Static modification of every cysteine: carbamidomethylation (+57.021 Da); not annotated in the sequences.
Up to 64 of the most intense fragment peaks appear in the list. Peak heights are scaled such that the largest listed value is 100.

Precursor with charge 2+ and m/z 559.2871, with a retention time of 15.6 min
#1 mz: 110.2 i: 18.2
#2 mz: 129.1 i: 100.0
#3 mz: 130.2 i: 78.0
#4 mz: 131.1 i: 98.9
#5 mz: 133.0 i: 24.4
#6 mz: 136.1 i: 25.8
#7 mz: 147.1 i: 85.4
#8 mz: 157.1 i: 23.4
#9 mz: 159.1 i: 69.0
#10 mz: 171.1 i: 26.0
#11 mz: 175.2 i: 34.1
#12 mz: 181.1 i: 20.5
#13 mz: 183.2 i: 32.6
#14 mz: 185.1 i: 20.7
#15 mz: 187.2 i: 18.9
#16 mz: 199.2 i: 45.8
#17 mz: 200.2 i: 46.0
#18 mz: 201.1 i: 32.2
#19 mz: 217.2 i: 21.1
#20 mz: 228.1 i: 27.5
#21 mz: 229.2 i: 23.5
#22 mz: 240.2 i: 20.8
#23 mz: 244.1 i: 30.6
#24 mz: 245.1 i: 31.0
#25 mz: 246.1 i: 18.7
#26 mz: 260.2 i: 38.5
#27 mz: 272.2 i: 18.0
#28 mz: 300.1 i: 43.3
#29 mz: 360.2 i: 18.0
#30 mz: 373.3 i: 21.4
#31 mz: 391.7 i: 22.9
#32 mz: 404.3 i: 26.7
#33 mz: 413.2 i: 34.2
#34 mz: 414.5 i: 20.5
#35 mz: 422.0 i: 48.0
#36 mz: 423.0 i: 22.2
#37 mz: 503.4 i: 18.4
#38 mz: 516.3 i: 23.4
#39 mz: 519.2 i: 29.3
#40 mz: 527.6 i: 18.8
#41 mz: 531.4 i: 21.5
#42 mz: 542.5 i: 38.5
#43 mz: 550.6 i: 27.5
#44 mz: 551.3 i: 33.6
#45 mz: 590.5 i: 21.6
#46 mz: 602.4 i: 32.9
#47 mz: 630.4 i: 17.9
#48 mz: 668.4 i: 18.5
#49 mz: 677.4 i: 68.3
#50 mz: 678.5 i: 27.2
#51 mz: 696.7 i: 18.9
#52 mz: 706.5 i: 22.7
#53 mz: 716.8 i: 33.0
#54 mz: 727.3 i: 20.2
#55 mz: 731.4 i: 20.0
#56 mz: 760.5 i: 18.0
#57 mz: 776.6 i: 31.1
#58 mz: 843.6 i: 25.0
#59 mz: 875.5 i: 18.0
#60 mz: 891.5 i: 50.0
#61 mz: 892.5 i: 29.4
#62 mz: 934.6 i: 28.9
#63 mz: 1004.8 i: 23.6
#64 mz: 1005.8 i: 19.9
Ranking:
#1 SSTHLNSMLK, 99%
Calculated monoisotopic mass: 1116.5597 Da | Intensity explained: 22% | Backbone bonds with an ion: 5 of 9 | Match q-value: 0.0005 | Order not shown by the fragments: L5-S7, L9-K10
Fragment matches: H immonium at 110.2; y1-H2O at 129.1; y1 or a2 at 147.1; b2-H2O at 157.1; b2 at 175.2; y2 at 260.2; y3-H2O at 373.3; b4 at 413.2; y7^2 at 422.0; prec-H2O^2 at 550.6; b7 at 727.3

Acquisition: Source organism: Buchnera aphidicola str. APS (Acyrthosiphon pisum). Proteolytic enzyme: trypsin. Instrument used: Orbitrap Fusion. Expect fragment mass errors of up to 0.5 m/z.